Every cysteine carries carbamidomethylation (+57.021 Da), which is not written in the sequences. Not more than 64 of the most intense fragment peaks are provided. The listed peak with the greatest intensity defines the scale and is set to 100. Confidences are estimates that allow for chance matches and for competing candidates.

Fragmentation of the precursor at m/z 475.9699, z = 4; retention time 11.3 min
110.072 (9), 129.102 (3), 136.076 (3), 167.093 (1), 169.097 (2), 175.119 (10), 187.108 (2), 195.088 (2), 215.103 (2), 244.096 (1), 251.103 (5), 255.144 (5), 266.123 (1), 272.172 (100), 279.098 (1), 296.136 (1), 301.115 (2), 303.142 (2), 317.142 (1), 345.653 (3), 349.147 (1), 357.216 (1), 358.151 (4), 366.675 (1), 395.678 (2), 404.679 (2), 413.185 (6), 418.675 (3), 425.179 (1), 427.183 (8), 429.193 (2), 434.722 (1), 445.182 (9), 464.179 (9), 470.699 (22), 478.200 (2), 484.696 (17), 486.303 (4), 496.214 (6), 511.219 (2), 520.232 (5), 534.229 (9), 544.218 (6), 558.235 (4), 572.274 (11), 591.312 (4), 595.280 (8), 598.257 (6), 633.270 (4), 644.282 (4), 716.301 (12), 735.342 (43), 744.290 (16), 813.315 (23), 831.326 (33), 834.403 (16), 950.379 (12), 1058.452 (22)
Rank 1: VDYGHAEASHVYGQDPR - 90%
Mods: none; Theoretical neutral mass: 1899.8500 Da; Precursor mass error: +0.3 ppm; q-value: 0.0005; Precursor neutral mass: 1899.850 Da; Order not fixed by the main ion series: V1-D2, Y3-H10, G13-D15
Fragment ions:
110.072 9 immonium H
129.102 3 none
136.076 3 immonium Y
167.093 1 internal GH-CO
169.097 2 none
175.119 10 y1
187.108 2 a2
195.088 2 internal GH
215.103 2 b2
244.096 1 none
251.103 5 internal DY-CO
255.144 5 y2-NH3
266.123 1 internal GHA
272.172 100 y2
279.098 1 internal DY
296.136 1 internal ASH
301.115 2 internal GQD
303.142 2 none
317.142 1 none
345.653 3 none
349.147 1 none
357.216 1 none
358.151 4 internal YGH
366.675 1 none
395.678 2 none
404.679 2 none
413.185 6 b8-H2O++
418.675 3 none
425.179 1 internal EASH
427.183 8 none
429.193 2 none
434.722 1 none
445.182 9 none
464.179 9 internal YGQD
470.699 22 none
478.200 2 none
484.696 17 none
486.303 4 none
496.214 6 none
511.219 2 none
520.232 5 none
534.229 9 b10++
544.218 6 none
558.235 4 none
572.274 11 y5
591.312 4 none
595.280 8 none
598.257 6 none
633.270 4 none
644.282 4 none
716.301 12 none
735.342 43 y6
744.290 16 none
813.315 23 none
831.326 33 none
834.403 16 y7
950.379 12 none
1058.452 22 none

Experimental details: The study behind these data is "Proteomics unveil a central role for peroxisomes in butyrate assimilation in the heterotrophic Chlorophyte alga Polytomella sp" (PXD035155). Source species: Polytomella sp. SAG 198.80. Experimental condition: strain: SAG 198.80; material: cells; medium: HBP medium with butyrate (1 gC/L); time: exponential growth phase. Enzymatic digestion was performed using trypsin. Instrument: Q Exactive HF.